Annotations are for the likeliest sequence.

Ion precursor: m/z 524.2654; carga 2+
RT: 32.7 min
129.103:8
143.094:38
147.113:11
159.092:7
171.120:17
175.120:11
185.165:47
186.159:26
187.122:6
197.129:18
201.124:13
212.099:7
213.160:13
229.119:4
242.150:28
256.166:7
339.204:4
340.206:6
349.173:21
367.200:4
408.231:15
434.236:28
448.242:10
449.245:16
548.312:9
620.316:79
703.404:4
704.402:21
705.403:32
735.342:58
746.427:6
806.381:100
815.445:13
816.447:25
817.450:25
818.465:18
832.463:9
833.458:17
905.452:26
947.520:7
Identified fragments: 175.120 [y1 +R], 434.236 [y4 +GTT], 620.316 [y5 +W], 735.342 [y6 +D], 806.381 [y7 +A], 905.452 [y8 +V], 242.150 [b3 +AAV], 159.092 [W immonium]
ID: AAVADWGTTR
Match probability: 99%
Molecular formula: C45H70N14O15; Calculated mass: 1046.5145 Da; Intensity explained: 41%; Bonds covered: 6 of 9; Protein match: DgoK, 2-dehydro-3-deoxygalactonokinase (dgoK, Q579F6); Location: 9-18; Neutral mass: 1046.516 Da; Specificity: one end was not made by the enzyme; Residues whose order the peaks leave open: G7-T9

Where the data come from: The origin of the sample is Brucella abortus. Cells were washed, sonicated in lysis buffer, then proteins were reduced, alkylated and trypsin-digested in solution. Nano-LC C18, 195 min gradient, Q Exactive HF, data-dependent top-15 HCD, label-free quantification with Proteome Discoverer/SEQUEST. Sample details: strain: 104-M; material: cells. The digestion used trypsin.